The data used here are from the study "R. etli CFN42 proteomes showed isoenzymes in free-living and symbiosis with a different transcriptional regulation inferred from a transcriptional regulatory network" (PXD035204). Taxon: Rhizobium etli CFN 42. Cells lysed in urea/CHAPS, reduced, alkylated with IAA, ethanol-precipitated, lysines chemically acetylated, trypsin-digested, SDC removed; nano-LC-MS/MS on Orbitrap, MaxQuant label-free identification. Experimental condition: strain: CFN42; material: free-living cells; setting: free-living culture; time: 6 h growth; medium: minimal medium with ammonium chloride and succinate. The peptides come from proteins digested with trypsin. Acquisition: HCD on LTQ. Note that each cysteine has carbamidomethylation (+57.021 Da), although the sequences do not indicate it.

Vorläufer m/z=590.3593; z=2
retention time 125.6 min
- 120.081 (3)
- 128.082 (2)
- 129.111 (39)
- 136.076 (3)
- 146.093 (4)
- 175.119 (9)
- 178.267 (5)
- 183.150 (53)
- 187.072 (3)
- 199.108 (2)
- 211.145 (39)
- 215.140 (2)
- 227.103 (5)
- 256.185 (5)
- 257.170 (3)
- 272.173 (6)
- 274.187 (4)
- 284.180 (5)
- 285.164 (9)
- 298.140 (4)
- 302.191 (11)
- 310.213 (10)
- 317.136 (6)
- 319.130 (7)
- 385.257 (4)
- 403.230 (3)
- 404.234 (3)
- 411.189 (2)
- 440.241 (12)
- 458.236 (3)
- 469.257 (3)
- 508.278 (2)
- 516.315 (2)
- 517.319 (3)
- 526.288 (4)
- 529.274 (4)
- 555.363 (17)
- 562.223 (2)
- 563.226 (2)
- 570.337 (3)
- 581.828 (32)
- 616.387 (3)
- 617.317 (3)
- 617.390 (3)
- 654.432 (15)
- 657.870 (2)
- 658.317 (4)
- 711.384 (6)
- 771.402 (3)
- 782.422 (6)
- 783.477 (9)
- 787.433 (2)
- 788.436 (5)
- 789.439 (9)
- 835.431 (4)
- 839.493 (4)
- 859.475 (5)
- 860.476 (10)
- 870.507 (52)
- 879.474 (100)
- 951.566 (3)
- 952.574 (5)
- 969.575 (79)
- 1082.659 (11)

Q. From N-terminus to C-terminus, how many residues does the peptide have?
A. Residue count: 11.

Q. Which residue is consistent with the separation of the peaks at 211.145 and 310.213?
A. With a residue mass of 99.068, valine (V) matches the gap of 99.068.

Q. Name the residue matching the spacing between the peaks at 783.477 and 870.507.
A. The gap amounts to 87.030; the matching residue is serine (S) at residue mass 87.032.

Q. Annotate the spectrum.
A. 175.119 y1+ | 183.150 a2+ | 211.145 b2+ | 272.173 y2+ | 310.213 b3+ | 385.257 y3+ | 508.278 b5-H2O+ | 526.288 b5+ | 555.363 y5+ | 654.432 y6+ | 783.477 y7+ | 870.507 y8+ | 951.566 y9-H2O+ | 969.575 y9+ | 1082.659 y10+

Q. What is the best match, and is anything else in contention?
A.
1) PIVSEVGLLPR, 0.99